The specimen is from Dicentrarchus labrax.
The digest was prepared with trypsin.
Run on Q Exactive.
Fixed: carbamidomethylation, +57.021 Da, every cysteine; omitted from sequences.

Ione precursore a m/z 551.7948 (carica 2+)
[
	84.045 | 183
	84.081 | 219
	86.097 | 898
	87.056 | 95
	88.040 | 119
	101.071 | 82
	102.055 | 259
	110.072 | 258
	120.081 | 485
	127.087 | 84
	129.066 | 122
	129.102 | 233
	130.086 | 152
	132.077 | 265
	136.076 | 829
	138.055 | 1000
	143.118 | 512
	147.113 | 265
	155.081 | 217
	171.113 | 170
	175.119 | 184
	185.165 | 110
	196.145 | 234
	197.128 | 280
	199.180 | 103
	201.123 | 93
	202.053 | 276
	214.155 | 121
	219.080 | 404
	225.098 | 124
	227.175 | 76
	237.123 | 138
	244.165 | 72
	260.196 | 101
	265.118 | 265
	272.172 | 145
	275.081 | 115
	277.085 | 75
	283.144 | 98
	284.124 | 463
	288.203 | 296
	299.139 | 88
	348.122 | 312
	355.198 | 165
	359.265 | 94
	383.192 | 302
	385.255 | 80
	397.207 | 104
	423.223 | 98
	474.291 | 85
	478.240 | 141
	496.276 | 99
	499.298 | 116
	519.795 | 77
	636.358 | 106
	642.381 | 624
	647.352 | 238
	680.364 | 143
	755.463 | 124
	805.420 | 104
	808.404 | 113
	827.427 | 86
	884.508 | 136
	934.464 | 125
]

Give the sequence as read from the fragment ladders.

Precursor record: m/z 551.7948 | charge 2+ | neutral mass 1101.575 Da.

We read the y series from the C-terminus, starting from water plus a proton (19.018):
y1 147.113: +128.095 = K
y2 260.196: +113.083 = L/I
y3 359.265: +99.069 = V
y4 474.291: +115.026 = D
y6 642.381: +168.090 = a gap consistent with A + P
y7 755.463: +113.082 = L/I
y8 884.508: +129.045 = E
MH+ exceeds the last y ion by 218.07, corresponding to a gap consistent with A + M(+15.99), or M + S

b ladder as read from the N-terminus, with a proton (1.007) as the base:
b2 219.080: +218.073 = a gap consistent with A + M(+15.99), or M + S
b3 348.122: +129.042 = E

That gives [218.073]EL[168.090]DVLK; these steps do not settle the rest. L is written for L/I.

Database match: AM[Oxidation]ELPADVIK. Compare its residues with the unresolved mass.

218.073 Da is AM[Oxidation], whose residues add up to 218.073.
168.090 Da is PA, whose residues add up to 168.090.
Whole peptide: calculated 1101.574 Da, measured 1101.575.

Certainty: 99%
Peak labels: 86.097 (Imm-L/I), 642.381 (y6), 284.124 (b3-CH4SO), 219.080 (b2), 348.122 (b3), 383.192 (int(PADV)), 147.113 (y1), 102.055 (Imm-E), 129.102 (y1-H2O), 84.081 (Imm-K-NH3), 155.081 (b2-CH4SO), 84.045 (Imm-E-H2O), 130.086 (y1-NH3), 884.508 (y8), 755.463 (y7), 88.040 (Imm-D), 397.207 (b4-CH4SO), 260.196 (y2), 496.276 (int(PADVI)), 359.265 (y3), 474.291 (y4), 519.795 (precursor-CH4SO(2+))
Likely co-fragmented peptide: QIEYYFGDHNLPR [z=3] - 175.119 (y1), 272.172 (y2), 385.255 (y3), 499.298 (y4), 636.358 (y5), 808.404 (y7)